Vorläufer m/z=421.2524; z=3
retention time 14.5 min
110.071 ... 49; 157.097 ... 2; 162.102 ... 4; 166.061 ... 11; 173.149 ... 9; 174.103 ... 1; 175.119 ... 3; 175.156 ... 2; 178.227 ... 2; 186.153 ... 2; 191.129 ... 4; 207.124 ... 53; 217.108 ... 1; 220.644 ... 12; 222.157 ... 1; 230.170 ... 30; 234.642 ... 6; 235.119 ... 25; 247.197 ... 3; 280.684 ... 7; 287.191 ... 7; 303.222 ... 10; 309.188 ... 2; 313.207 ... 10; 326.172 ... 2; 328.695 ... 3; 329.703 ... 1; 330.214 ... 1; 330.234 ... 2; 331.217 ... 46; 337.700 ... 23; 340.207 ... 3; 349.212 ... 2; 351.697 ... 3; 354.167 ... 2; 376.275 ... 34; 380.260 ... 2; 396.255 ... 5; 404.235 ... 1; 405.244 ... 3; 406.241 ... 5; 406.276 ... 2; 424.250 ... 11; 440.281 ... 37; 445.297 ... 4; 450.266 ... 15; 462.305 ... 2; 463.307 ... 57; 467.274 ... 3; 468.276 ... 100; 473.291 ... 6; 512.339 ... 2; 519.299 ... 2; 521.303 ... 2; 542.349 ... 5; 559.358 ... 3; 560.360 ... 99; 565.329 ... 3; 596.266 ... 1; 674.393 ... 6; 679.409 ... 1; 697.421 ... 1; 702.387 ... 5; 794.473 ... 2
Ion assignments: y1 +K[+229.1629] (376.275); y2 +S (463.307); y3 +P (560.360); y3^2+ (280.684); y4 +H (697.421); y4^2+ (349.212); y5 +P (794.473); b1 +[+229.1629]-T (331.217); b2 +H (468.276); b2^2+ (234.642); b3 +P (565.329); b4 +H (702.387); b4^2+ (351.697); y2-H2O (445.297); y3-H2O (542.349); y4-H2O (679.409); y4-H2O^2+ (340.207); b2-H2O (450.266); a1 (303.222); a2 (440.281); a4 (674.393); int. HP-CO (207.124); int. HP (235.119); imm. H (110.071); tag ion (230.170)
Candidates, best first:
* [+229.1629]-THPHPSK[+229.1629] - 99%
Mods: a TMT 6/10/11-plex tag on the N-terminus and a TMT 6/10/11-plex tag on K7 | Calculated mass: 1260.7344 Da | Precursor mass error: +0.7 ppm | Intensity explained: 79% | Source protein: Serine/threonine-protein phosphatase (Ppp3cc, E2CWF0) | Protein positions: 500-506 | Residues whose order the peaks leave open: none

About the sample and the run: organism=Rattus norvegicus. The digest was prepared with trypsin. The mass spectrometer used was Q Exactive, with HCD as the fragmentation method.